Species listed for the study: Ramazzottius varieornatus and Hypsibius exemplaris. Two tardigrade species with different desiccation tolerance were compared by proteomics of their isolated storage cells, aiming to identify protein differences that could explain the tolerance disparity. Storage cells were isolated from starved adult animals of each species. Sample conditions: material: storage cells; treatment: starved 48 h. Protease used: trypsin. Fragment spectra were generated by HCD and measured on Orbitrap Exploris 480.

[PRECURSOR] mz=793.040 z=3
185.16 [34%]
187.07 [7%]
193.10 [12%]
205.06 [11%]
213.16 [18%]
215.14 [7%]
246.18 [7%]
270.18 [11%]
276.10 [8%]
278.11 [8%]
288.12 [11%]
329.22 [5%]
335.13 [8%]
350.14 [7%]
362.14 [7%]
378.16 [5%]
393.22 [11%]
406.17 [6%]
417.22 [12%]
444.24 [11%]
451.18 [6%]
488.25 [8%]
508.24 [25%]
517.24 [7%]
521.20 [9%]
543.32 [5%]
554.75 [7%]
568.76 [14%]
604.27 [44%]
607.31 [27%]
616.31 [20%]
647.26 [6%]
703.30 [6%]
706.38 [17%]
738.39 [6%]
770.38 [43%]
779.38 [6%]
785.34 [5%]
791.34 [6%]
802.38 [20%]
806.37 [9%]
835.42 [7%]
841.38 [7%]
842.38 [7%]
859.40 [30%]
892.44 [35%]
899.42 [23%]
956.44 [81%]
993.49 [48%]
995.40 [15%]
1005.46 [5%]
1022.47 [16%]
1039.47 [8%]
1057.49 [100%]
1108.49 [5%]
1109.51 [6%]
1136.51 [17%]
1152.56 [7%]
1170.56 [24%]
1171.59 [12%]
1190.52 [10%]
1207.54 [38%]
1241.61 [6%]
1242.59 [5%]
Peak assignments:
185.16	a2
187.07	int GE
205.06	int GM[+15.9949]
213.16	b2
215.14	int LT
246.18	y2
270.18	b3
276.10	int GM[+15.9949]A
278.11	int YN
288.12	int TGE
329.22	y3-64
335.13	int GYN
350.14	int EGY
362.14	int VDM[+15.9949]
378.16	int YVD
393.22	y3
406.17	int GYNA
417.22	b4
444.24	y4-64
451.18	int TGEY
488.25	b5
508.24	y4
543.32	y5-64
607.31	y5
616.31	b6
706.38	y6-64
770.38	y6
802.38	b8
835.42	y7-64
841.38	b9-18
842.38	b9-17
859.40	b9
892.44	y8-64
899.42	y7
956.44	y8
993.49	y9-64
1022.47	b10
1039.47	y9-18
1057.49	y9
1136.51	b11
1152.56	y10-18
1170.56	y10
1190.52	b12-17
1207.54	b12
1241.61	y11
Rank 1: VLGM[+15.9949]AQGEGYNALTGEYVDM[+15.9949]VK (very strong, 99%)
Explained intensity: 82% | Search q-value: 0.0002 | Source protein: Heat shock protein 60 (RvY_09959-1, A0A1D1VB57) | Taxon: Ramazzottius varieornatus | Neutral mass: 2376.098 Da | Residues the ladder does not order: V1-L2, G7-E8, V21-K22